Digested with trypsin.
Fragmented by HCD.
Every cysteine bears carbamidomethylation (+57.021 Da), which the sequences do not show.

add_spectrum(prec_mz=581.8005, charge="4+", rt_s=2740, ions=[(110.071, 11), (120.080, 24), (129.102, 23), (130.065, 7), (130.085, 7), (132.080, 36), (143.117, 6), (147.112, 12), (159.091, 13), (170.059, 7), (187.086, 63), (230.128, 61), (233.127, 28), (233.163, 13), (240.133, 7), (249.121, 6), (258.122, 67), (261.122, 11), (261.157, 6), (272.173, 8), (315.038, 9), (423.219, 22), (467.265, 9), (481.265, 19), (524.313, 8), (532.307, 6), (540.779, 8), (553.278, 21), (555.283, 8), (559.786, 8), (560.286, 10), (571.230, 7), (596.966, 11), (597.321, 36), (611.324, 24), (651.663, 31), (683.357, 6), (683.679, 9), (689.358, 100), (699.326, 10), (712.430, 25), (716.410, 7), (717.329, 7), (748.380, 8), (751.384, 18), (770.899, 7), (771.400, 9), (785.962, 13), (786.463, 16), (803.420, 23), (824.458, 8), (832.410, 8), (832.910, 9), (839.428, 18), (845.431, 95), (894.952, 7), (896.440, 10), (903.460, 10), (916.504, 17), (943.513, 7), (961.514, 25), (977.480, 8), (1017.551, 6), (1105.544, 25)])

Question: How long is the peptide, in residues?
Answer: It has 18 residues.

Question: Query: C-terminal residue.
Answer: Lysine (K)

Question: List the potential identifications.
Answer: AWLFQHLWHPYPSEEQKK
Estimated confidence: fairly confident, 90%

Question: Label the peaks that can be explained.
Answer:
147.112: y1+
532.307: y4+
748.380: y6+
845.431: y7+
423.219: y7++
1105.544: y9+
553.278: y9++
560.286: y13+++
977.480: y15++
258.122: b2+
832.410: b13++
129.102: y1-H2O+
130.085: y1-NH3+
230.128: a2+
571.230: PSEEQ internal
699.326: PSEEQK internal
110.071: immonium H
120.080: immonium F
159.091: immonium W
832.910: b13++ isotope

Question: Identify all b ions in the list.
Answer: b2 and b13.

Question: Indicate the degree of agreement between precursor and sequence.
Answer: Theoretical m/z = 581.7957, thus error = +8.2 ppm.

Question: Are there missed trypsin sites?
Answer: 1, on the C-terminal side of K17.

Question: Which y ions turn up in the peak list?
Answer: y1, y4, y6, y7, y9, y13 and y15.